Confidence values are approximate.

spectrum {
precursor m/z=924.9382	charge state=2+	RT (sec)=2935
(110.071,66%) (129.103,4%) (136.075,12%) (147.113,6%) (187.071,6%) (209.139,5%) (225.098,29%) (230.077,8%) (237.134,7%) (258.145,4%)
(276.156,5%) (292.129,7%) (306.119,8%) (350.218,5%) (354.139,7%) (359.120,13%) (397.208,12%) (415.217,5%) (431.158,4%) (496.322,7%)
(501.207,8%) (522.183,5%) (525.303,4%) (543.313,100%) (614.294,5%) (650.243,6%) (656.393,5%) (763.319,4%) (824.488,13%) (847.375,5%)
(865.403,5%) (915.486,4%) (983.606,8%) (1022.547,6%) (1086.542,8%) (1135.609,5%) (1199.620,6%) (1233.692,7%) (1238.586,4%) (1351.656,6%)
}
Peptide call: DGGEYQIDM[Oxidation]PAIPGLEK, probability 99%
PTMs: oxidation on M9
Precursor mass error: +0.4 ppm
Backbone bonds with an ion: 10 of 16
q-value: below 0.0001
Precursor neutral mass: 1847.862 Da
Order taken from the database: D1-G3, D8-M9, P10-A11, P13-L15
Fragment assignments: 543.313 is y5; 824.488 is y8; 359.120 is b4; 136.075 is imm(Y); 397.208 is internal-PGLE; 1086.542 is y10; 230.077 is b3; 292.129 is internal-YQ; 147.113 is y1; 1022.547 is y10-CH4SO; 1199.620 is y11; 650.243 is b6; 187.071 is internal-GE; 276.156 is y2; 522.183 is b5; 656.393 is y6; 258.145 is y2-H2O; 431.158 is internal-DM[Oxidation]PA; 525.303 is y5-H2O; 763.319 is b7; 129.103 is y1-H2O

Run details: Cleavage enzyme: trypsin. The instrument was Q Exactive, and the fragmentation method was HCD.